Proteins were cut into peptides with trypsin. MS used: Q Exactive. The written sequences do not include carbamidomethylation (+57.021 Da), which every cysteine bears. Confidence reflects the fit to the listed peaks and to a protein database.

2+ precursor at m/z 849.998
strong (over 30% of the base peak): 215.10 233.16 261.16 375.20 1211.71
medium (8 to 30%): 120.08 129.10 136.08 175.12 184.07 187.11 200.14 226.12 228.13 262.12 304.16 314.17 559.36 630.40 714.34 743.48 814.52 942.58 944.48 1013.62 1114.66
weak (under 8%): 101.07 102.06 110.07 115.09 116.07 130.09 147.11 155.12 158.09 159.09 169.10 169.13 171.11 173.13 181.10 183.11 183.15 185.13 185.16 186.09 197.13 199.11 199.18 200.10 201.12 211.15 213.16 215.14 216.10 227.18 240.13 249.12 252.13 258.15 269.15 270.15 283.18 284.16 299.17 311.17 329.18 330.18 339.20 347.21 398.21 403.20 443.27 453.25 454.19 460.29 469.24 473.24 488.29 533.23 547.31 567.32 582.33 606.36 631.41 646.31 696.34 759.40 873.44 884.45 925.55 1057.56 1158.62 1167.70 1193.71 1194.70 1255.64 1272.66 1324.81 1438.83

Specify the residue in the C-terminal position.
That is arginine (R).

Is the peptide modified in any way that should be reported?
No modification to report.

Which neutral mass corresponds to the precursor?
From (m/z − 1.00728) × 2 we get 1697.981 Da.

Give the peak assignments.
{"y1 +R": 175.12, "y5": 559.36, "y6 +A": 630.40, "y7 +I": 743.48, "y8 +A": 814.52, "y9 +Q": 942.58, "y10 +A": 1013.62, "y11 +T": 1114.66, "y12 +P": 1211.71, "y12++": 606.36, "y13 +L": 1324.81, "y14 +N": 1438.83, "b2 +LF": 261.16, "b3 +N": 375.20, "b4 +L": 488.29, "y1-NH3": 158.09, "y9-NH3": 925.55, "y12-H2O": 1193.71, "y12-NH3": 1194.70, "a2": 233.16, "a3": 347.21, "a4": 460.29, "int(PT-CO)": 171.11, "int(PT-H2O)": 181.10, "int(LP-CO)": 183.15, "int(AI)": 185.13, "int(TL-H2O)": 197.13, "int(PT)": 199.11, "int(LI-CO)": 199.18, "int(AQ)": 200.10, "int(NL-CO)": 200.14, "int(LP)": 211.15, "int(TL)": 215.14, "int(LI)": 227.18, "int(NL)": 228.13, "int(PTA-H2O)": 252.13, "int(FN)": 262.12, "int(PTA)": 270.15, "int(PTAQ)": 398.21, "int(PTAQA)": 469.24, "int(PTAQAI)": 582.33, "Q immonium": 101.07, "F immonium": 120.08}

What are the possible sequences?
LFNLPTAQAIAGTLIR (99%)

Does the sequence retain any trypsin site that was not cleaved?
It has none.

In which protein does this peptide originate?
Calmodulin (NCU09871, Q7S5W4), residues 91 to 106.

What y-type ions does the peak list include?
y1, y5, y6, y7, y8, y9, y10, y11, y12, y13 and y14.